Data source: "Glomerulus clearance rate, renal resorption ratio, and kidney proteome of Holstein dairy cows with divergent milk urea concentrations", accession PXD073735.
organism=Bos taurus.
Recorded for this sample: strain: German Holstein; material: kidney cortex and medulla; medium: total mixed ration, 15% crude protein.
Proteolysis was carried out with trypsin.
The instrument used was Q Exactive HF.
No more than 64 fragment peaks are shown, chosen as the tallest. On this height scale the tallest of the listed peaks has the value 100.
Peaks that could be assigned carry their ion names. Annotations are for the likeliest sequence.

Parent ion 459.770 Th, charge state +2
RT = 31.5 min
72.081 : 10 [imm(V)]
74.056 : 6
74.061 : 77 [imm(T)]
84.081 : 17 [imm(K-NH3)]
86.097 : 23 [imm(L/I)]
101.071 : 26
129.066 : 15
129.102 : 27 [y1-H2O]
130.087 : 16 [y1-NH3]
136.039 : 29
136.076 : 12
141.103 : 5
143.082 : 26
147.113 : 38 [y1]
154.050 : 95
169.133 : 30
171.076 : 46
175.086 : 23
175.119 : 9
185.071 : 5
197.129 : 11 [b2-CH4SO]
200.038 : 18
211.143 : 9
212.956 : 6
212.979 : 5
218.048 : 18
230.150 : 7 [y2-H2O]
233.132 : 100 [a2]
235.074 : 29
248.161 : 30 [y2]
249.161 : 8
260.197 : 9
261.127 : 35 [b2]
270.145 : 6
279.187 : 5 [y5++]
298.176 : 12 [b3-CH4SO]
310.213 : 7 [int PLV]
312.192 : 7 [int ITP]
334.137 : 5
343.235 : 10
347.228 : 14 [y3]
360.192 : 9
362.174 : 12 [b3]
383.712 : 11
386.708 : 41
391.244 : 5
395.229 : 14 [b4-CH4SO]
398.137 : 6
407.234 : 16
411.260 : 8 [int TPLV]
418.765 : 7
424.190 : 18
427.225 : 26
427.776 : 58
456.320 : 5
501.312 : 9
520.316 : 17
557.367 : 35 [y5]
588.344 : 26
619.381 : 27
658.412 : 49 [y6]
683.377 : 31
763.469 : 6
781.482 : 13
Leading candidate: M(+15.99)ITPLVTK (99%)
Elemental formula: C41H75N9O12S
Backbone bonds with an ion: 5 of 7
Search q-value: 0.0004
Protein match: Guanidinoacetate N-methyltransferase (GAMT, Q2TBQ3)
Organism: Bos taurus
Neutral mass: 917.525 Da
Probable co-eluting peptide: SM(+15.99)YLM(+15.99)IK [z=2] - 235.074 -> b2, 260.197 -> y2, 398.137 -> b3, 407.234 -> y3, 520.316 -> y4, 683.377 -> y5